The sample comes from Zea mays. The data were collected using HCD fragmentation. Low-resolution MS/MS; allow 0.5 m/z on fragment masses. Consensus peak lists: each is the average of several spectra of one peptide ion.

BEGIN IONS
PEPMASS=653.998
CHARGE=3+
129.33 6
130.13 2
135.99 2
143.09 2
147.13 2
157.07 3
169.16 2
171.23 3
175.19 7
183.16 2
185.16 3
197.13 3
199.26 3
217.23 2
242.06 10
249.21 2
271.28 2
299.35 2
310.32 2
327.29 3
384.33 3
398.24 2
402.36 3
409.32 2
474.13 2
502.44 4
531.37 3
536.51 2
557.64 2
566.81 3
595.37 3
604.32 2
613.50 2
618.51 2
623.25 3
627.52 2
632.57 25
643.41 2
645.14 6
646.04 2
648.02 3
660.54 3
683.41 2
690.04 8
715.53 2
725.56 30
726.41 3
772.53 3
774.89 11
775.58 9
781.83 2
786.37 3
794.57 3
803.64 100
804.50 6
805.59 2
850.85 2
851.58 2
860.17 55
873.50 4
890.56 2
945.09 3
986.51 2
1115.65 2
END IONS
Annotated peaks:
y1: 175.19
y3: 402.36
y4: 531.37
y5: 660.54
y8++: 502.44
y9++: 566.81
y10++: 632.57
y11++: 690.04
y12++: 725.56
y13++: 774.89
y14++: 803.64
y15++: 860.17
y17++: 945.09
b3: 242.06
b14++: 715.53
y5-NH3: 643.41
y7-NH3: 873.50
Suggested sequence: AGILGVADMELTEEEARR
Estimated confidence: near certain
Modified residues: none; Formula: C81H138N24O30S